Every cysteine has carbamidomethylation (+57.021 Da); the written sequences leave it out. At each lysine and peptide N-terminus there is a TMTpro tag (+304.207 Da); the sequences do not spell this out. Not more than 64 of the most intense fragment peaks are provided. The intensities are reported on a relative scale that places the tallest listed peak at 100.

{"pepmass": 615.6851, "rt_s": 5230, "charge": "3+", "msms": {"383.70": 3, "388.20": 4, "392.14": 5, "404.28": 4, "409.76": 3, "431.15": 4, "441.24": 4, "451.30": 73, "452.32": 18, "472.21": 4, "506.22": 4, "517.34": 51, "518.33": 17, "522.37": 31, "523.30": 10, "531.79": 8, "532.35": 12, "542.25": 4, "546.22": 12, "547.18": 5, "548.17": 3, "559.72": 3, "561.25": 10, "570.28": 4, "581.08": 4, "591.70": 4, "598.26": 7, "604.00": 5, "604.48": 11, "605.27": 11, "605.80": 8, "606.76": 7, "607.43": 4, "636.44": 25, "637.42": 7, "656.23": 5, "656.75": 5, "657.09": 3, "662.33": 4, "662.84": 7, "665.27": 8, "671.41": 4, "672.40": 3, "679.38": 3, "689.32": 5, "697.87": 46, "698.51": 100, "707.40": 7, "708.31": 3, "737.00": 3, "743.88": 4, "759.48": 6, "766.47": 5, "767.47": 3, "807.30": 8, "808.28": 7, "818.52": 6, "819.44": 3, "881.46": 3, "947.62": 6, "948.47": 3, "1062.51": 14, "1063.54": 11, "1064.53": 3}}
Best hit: VIPGFEDFNAK
Certainty: 0.99
Other possibilities: none close
Mods: only the fixed ones; Share of listed intensity explained: 53%; Bond coverage: 9 of 10; Taxon: Streptomyces formicae; Stretches of unproven order: P3-G4
Fragment assignments:
- b1, 404.28
- b5++, 409.76
- y1, 451.30
- y1 13C, 452.32
- b2, 517.34
- b2 13C, 518.33
- y2, 522.37
- y2 13C, 523.30
- b7++, 531.79
- y3, 636.44
- y3 13C, 637.42
- b9++, 662.33
- y9++, 665.27
- b4, 671.41
- b10++, 697.87
- y4-NH3, 766.47
- b5, 818.52
- b5 13C, 819.44
- b6, 947.62
- b6 13C, 948.47
- b7, 1062.51
- b7 13C, 1063.54

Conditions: Origin (species): Streptomyces formicae. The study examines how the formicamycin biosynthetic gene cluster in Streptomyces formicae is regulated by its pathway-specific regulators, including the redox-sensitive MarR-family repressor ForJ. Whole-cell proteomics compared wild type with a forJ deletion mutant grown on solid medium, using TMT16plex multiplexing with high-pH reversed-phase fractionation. Conditions of this sample: material: whole-cell biomass; medium: SFM agar; time: 5 days growth. Proteins were digested with trypsin. The instrument was Orbitrap Eclipse, and the fragmentation method was CID. The fragment scans are low resolution (about ±0.5 m/z).